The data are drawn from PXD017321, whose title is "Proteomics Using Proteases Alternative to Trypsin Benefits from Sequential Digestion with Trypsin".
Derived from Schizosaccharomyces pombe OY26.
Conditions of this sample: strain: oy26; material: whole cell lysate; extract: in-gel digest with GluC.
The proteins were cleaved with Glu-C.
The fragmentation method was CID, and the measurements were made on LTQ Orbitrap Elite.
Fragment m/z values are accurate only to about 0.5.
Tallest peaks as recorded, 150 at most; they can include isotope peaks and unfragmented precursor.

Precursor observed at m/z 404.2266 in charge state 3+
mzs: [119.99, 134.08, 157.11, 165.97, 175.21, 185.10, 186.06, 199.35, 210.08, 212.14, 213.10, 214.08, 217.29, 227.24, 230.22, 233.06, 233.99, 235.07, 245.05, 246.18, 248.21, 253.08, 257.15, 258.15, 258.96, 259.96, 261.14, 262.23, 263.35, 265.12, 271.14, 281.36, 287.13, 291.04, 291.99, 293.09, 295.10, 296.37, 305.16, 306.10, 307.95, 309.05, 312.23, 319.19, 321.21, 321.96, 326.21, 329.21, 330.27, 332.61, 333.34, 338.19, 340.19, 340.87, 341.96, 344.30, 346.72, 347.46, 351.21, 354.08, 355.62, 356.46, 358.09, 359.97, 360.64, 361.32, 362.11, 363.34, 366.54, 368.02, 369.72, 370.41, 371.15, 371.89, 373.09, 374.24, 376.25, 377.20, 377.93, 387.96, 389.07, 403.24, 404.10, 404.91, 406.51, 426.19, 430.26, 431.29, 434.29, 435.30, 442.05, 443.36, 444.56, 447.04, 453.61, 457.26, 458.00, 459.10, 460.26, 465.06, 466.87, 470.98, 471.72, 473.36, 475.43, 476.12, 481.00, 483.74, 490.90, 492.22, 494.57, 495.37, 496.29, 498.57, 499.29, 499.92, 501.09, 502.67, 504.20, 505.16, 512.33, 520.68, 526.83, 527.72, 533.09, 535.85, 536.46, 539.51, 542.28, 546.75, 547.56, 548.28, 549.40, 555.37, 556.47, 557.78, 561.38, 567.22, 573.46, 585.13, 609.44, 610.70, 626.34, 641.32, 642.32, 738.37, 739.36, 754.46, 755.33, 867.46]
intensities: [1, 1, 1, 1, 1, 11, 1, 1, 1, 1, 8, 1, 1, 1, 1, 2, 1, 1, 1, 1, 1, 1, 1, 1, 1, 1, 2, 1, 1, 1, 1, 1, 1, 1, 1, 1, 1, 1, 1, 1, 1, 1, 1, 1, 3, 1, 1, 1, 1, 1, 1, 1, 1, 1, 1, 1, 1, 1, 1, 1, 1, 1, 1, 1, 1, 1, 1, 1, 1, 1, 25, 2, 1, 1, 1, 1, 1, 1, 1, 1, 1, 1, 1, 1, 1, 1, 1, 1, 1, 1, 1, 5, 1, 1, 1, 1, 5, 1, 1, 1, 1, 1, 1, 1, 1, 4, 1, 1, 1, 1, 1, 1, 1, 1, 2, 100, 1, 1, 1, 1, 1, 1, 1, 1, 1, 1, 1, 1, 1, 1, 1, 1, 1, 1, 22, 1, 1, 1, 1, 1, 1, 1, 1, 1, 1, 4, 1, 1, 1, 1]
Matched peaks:
321.21 y5(2+)
738.37 y6 +P
369.72 y6(2+)
443.36 y7(2+) +F
499.92 y8(2+) +L
556.47 y9(2+) +L
213.10 b2 +VL
185.10 a2
739.36 y6 iso1
Match: VLLFPHMKPE (confident)
Modifications: none
Chemical formula: C58H91N13O13S
Mass error: -0.0 ppm
Intensity explained: 76%
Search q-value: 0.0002
Protein: Lysine--tRNA ligase, cytoplasmic (krs1, Q9UUE6)
Position in protein: 571-580
Organism: Schizosaccharomyces pombe
Stretches of unproven order: H6-E10